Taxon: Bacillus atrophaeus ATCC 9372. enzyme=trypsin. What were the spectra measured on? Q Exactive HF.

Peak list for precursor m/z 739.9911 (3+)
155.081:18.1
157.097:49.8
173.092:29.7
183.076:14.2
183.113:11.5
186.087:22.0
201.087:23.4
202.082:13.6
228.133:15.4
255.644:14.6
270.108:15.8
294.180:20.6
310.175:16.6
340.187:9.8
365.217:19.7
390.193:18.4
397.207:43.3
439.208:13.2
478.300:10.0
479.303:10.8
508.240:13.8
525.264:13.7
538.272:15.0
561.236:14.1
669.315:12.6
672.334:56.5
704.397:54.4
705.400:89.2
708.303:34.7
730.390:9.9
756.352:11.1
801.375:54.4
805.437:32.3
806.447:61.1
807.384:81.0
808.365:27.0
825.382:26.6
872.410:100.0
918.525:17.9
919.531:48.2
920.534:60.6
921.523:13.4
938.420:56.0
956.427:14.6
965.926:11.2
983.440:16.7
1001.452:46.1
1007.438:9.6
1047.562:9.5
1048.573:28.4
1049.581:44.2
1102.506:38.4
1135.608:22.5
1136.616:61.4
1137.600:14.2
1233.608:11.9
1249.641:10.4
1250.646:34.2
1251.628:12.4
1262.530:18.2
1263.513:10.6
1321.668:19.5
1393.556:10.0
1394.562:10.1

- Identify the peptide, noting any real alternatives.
  EASPGHFVMC[+57.0215]TEAEFQSYK [99%]

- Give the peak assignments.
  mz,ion
310.175,y2
397.207,y3
525.264,y4
672.334,y5
801.375,y6
872.410,y7
1001.452,y8
1102.506,y9
1262.530,y10
965.926,y16²⁺
201.087,b2
825.382,b8
956.427,b9
508.240,y4-NH3
983.440,y8-H2O
183.076,b2-H2O
270.108,b3-H2O
561.236,b6-H2O
708.303,b7-H2O
938.420,b9-H2O
173.092,a2
155.081,PG internal
439.208,PGHF internal
538.272,PGHFV internal
669.315,PGHFVM internal

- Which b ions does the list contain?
  b2, b8 and b9.

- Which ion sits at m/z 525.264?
  What appears at m/z 525.264 is y4, namely the last 4 residues (QSYK), charge 1+.

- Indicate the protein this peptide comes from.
  Oligopeptide ABC transporter ATP-binding protein (BATR1942_03370, A0ABN3Z9S8), residues 287 to 305.

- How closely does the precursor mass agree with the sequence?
  The error is +0.4 ppm relative to the theoretical m/z of 739.9908.